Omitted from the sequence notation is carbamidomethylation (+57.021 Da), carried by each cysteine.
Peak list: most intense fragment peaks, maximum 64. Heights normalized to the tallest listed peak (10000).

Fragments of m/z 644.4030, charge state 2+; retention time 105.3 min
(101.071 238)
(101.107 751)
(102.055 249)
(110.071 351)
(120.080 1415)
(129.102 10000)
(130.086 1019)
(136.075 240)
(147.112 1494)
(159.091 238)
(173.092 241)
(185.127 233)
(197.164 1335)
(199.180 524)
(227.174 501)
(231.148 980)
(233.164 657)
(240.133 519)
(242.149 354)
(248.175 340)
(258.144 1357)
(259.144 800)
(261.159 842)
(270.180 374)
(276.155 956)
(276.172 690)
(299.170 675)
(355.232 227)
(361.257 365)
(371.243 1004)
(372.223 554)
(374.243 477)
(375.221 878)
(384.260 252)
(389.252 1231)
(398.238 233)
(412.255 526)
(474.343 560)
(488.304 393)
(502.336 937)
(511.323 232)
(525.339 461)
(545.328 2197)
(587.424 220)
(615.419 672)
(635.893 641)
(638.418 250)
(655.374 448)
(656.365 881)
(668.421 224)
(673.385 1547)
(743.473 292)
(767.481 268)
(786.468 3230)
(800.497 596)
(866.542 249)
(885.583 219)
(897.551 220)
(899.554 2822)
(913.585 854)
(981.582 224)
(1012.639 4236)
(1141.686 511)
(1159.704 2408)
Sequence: KFLLLQGLVEK
Confidence: 99%
Mods: none | Calculated mass: 1286.7962 Da | Explained intensity: 89% | Cleavages seen: 10 of 10 | Observed mass: 1286.791 Da
Matched peaks:
y1 147.112
y2 276.155
y3 375.221
y4 488.304
y5 545.328
y6 673.385
y7 786.468
y8 899.554
y10 1159.704
b2 276.172
b3 389.252
b4 502.336
b5 615.419
b6 743.473
b7 800.497
b8 913.585
b9 1012.639
b10 1141.686
y1-H2O 129.102
y1-NH3 130.086
y2-H2O 258.144
y6-H2O 655.374
y6-NH3 656.365
b2-NH3 259.144
b3-H2O 371.243
b3-NH3 372.223
a1 101.107
a2 248.175
a3 361.257
a4 474.343
a5 587.424
a8 885.583
precursor-NH3++ 635.893
internal LL-CO 199.180
internal LL 227.174
internal FL-CO 233.164
internal LQ 242.149
internal FL 261.159
internal GLV 270.180
internal LQG 299.170
internal LLQ 355.232
internal FLL 374.243
internal QGLV 398.238
internal LLQG 412.255
immonium Q 101.071
immonium E 102.055
immonium F 120.080

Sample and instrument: Taxon: Homo sapiens. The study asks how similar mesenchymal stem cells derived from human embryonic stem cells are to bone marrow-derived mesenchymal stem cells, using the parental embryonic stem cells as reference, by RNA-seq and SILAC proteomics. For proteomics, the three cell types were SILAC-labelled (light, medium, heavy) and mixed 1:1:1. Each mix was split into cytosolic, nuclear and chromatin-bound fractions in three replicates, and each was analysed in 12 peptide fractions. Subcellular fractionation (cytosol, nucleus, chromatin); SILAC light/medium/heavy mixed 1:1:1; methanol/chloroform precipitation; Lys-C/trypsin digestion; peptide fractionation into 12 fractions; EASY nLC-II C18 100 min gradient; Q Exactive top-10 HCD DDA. Proteolysis: trypsin. Fragment ions were generated by HCD.